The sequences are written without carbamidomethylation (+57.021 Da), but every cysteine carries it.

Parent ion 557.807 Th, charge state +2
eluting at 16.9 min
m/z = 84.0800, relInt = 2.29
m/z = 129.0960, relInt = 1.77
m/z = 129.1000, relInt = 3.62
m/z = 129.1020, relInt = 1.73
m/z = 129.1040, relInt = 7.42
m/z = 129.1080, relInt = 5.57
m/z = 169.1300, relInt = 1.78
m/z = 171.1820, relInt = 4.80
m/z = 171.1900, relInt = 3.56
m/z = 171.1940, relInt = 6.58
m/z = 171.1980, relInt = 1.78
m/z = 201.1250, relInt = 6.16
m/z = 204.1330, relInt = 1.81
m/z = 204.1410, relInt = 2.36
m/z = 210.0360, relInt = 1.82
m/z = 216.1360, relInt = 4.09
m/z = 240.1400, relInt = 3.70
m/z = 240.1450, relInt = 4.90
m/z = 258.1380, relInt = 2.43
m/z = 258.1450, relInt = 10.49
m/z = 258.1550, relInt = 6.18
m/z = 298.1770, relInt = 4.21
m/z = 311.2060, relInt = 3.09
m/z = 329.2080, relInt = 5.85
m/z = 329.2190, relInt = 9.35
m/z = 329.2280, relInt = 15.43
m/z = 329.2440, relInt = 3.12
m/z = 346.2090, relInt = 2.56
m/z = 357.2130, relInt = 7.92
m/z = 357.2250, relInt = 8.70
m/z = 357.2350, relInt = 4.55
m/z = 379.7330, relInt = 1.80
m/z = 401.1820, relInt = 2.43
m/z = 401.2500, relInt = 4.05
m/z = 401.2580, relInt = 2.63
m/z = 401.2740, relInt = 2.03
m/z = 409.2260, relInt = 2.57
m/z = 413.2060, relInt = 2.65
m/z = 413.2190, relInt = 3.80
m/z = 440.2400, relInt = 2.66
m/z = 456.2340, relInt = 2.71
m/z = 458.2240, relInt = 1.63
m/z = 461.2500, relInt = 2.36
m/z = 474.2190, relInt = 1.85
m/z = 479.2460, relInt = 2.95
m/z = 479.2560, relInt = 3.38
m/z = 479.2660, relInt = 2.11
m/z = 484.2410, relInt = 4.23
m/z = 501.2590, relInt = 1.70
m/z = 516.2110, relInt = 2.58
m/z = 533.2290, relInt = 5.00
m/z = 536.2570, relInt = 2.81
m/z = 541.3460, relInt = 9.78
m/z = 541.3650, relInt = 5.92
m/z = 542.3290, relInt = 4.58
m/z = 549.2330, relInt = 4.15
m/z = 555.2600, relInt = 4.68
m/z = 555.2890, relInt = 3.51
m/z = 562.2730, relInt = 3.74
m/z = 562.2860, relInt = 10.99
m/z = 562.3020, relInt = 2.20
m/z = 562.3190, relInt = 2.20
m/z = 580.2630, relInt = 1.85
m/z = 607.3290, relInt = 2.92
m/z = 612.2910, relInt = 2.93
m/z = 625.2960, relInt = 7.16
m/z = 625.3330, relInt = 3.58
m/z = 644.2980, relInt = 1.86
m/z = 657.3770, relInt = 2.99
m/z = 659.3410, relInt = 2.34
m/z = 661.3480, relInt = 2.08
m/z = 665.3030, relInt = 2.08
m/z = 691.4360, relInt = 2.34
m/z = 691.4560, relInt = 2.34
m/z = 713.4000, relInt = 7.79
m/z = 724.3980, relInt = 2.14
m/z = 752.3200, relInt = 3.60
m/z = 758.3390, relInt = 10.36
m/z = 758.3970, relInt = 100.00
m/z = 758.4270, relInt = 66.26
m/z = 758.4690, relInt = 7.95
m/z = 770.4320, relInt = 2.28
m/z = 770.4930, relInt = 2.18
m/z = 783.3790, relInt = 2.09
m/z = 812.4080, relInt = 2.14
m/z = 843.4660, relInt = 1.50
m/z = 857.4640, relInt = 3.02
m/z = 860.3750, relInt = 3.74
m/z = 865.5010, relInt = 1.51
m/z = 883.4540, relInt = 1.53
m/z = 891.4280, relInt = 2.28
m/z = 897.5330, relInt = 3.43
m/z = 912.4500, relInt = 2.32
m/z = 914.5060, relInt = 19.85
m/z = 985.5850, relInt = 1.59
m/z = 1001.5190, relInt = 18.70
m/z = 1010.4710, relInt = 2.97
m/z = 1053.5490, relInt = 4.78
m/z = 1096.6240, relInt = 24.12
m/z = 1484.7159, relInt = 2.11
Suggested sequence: ISGVPVTDAAGK
Estimated confidence: 0.99
Alternative assignments: none close
Modifications: none | Calculated mass: 1113.6030 Da | Explained intensity: 35% | Taxon: Streptomyces globisporus | Precursor neutral mass: 1113.599 Da | Residues the ladder does not order: T7-D8, G11-K12
Matched peaks:
204.1330,y2
346.2090,y4
562.2860,y6
661.3480,y7
758.3970,y8
857.4640,y9
914.5060,y10
1001.5190,y11
501.2590,y11^2+
201.1250,b2
258.1450,b3
357.2130,b4
129.1020,y1-H2O
329.2190,a4
298.1770,int. PVT
484.2410,int. PVTDA
84.0800,immonium K-NH3

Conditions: Species of origin: Streptomyces globisporus. Streptomyces isolates from the rhizosphere of wild medicinal plants are screened for novel bioactive compounds, with shotgun proteomics used to support discovery and characterization. Isolates were grown in ISP-4 broth for three days and their intracellular proteins were profiled. Digestion was done with trypsin. Data were collected on TripleTOF 5600.